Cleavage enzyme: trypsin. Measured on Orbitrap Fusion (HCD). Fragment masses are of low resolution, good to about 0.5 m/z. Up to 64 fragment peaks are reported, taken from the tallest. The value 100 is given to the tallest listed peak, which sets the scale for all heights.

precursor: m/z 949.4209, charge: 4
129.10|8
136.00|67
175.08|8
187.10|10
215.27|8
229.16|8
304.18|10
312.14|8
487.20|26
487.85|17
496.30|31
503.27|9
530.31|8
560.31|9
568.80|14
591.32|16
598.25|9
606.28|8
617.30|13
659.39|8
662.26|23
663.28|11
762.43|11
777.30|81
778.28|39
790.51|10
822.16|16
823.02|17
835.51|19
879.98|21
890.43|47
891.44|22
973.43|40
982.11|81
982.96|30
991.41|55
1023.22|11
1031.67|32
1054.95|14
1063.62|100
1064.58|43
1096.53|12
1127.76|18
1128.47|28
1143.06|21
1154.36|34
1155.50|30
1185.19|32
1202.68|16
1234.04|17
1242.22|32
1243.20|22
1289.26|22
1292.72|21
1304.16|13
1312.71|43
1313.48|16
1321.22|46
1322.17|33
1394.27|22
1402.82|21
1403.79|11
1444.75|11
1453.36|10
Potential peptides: {"REAYAADITYGTNNEYGFDYLRDNM[+15.9949]AFSPEER": 0.99}
Calculated mass: 3793.6591 Da
Precursor error: -1.2 ppm
Neutral mass: 3793.654 Da
Peak annotations: y17(2+) at 1063.62, b7 at 777.30, y16(2+) at 982.11, Imm-Y at 136.00, b9 at 991.41, b8 at 890.43, y22(2+) at 1321.22, b12 at 1312.71, b9-H2O at 973.43, b7 13C at 778.28, b10 at 1154.36, y20(2+) at 1242.22, y19(2+) at 1185.19, b9(2+) at 496.30, b10 13C at 1155.50, y18(2+) at 1128.47, b6 at 662.26, b8 13C at 891.44, y23(2+) at 1402.82, y14(2+) at 879.98, b22(2+) or y21(2+) at 1292.72, b15(2+) or y7 at 835.51, b5 at 591.32, y5 at 617.30, y9 at 1096.53, b6 13C at 663.28, y2 at 304.18, y19(3+) at 790.51, y24(2+) at 1453.36, b4-NH3 at 503.27, a1 at 129.10, y4 at 530.31, y1 at 175.08